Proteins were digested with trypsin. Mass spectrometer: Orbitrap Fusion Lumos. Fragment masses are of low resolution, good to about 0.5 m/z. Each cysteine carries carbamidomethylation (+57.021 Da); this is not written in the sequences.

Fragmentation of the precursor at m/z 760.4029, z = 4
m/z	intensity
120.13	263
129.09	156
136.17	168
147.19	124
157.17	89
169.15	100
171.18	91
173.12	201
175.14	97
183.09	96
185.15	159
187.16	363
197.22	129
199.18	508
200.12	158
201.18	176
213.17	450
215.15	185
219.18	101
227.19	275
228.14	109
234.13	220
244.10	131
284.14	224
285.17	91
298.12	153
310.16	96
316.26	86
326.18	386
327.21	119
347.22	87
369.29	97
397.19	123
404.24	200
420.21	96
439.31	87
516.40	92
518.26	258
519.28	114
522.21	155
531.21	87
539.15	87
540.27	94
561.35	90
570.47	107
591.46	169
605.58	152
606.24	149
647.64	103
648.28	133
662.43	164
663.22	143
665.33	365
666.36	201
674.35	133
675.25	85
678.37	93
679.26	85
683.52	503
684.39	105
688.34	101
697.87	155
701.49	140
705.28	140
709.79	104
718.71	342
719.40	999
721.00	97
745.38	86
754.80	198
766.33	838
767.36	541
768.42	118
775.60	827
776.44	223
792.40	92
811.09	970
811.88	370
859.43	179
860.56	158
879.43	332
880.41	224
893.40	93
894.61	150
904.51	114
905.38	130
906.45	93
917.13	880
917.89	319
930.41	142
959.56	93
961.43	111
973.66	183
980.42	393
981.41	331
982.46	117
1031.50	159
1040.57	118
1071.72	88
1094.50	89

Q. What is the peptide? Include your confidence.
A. ILYDDAEHHSIAALAPDLLTITFNGLSK
P(correct): 99%

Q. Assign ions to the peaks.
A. immonium F (120.13); y(1)-H2O (129.09); immonium Y (136.17); y(1) (147.19); a(2) (199.18); b(2) (227.19); y(2) (234.13); y(3) (347.22); y(4) (404.24); y(5) (518.26); y(5)+i (519.28); b(10)^2 (591.46); y(6)-NH3 or b(11)^2 (648.28); y(6) (665.33); y(6)+i (666.36); b(12)^2 (683.52); b(13)^2 (718.71); y(14)^2 (745.38); y(7) (766.33); y(7)+i (767.36); b(14)^2 (775.60); b(15)^2 (811.09); b(16)^2 (859.43); y(8) (879.43); y(8)+i (880.41); b(17)^2 (917.13); y(9) (980.42); b(9) (1094.50)

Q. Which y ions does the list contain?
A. y1, y2, y3, y4, y5, y6, y7, y8, y9 and y14.

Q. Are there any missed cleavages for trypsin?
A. Missed sites: 0.

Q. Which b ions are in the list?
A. b2, b9, b10, b12, b13, b14, b15, b16 and b17.